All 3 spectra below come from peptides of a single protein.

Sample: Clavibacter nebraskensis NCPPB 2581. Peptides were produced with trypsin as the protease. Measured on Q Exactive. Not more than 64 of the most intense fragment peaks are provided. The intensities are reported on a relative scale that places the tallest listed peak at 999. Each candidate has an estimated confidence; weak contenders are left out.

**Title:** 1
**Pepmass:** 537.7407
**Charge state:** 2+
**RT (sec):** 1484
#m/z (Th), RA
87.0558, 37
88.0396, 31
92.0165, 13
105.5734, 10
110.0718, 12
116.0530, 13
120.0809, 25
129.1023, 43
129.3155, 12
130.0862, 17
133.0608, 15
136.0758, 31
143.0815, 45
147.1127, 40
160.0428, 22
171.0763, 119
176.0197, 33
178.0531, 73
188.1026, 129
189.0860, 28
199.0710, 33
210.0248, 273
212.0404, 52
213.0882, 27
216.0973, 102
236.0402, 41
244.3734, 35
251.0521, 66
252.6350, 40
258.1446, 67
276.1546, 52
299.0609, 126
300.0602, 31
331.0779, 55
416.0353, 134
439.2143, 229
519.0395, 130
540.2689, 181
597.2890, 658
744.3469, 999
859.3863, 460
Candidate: NTDFGTYEK
Probability: 99%
Other contenders: none
Identified fragments: 87.0558 a1, 88.0396 Imm-D, 120.0809 Imm-F, 129.1023 y1-H2O, 130.0862 y1-NH3, 136.0758 Imm-Y, 147.1127 y1, 188.1026 a2, 199.0710 b2-NH3, 216.0973 b2, 258.1446 y2-H2O, 276.1546 y2, 439.2143 y3, 540.2689 y4, 597.2890 y5, 744.3469 y6, 859.3863 y7

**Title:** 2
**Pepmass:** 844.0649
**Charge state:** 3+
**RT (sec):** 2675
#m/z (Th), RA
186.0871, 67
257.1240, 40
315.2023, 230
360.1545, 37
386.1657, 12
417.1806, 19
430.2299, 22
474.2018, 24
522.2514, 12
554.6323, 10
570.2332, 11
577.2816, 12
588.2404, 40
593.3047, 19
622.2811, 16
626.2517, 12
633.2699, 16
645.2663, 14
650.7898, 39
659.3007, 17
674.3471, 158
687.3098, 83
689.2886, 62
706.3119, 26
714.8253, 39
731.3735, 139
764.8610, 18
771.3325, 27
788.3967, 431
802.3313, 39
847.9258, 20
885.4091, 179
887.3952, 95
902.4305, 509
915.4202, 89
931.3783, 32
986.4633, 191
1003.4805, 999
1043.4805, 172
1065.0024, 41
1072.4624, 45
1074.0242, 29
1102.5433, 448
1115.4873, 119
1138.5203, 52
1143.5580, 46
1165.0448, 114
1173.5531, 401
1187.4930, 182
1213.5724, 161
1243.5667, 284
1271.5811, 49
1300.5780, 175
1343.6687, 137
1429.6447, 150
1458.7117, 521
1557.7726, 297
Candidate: GQAEGTYEHVDLQVTNGGPFDPAK
Probability: 99%
Other contenders: none
Identified fragments: 186.0871 b2, 257.1240 b3, 315.2023 y3, 360.1545 internal PFD, 386.1657 b4, 430.2299 y4, 650.7898 b12++, 674.3471 y6, 689.2886 b7-H2O, 706.3119 b13-NH3++, 714.8253 b13++, 731.3735 y7, 788.3967 y8, 847.9258 y16++, 885.4091 y9-NH3, 902.4305 y9, 986.4633 y10-NH3, 1003.4805 y10, 1072.4624 b10, 1102.5433 y11, 1187.4930 b11, 1213.5724 y12-NH3, 1300.5780 b12, 1343.6687 y13, 1458.7117 y14, 1557.7726 y15

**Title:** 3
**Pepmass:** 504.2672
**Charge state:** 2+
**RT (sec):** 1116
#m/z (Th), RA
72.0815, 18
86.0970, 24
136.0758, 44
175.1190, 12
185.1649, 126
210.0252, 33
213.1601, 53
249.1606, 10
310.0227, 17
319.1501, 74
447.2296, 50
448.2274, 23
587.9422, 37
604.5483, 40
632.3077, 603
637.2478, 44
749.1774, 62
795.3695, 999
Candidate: VLYGQGNTR
Probability: 99%
Other contenders: none
Identified fragments: 72.0815 Imm-V, 86.0970 Imm-L/I, 136.0758 Imm-Y, 175.1190 y1, 185.1649 a2, 213.1601 b2, 447.2296 y4, 632.3077 y6, 795.3695 y7

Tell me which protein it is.
Peptide ABC transporter, substrate-binding protein (CMN_02153, A0AAI9EJS1).

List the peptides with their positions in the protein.
NTDFGTYEK (84-92), GQAEGTYEHVDLQVTNGGPFDPAK (340-363), VLYGQGNTR (450-458).

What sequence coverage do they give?
Of the 609 residues in the protein, the peptides cover 42, or 7%.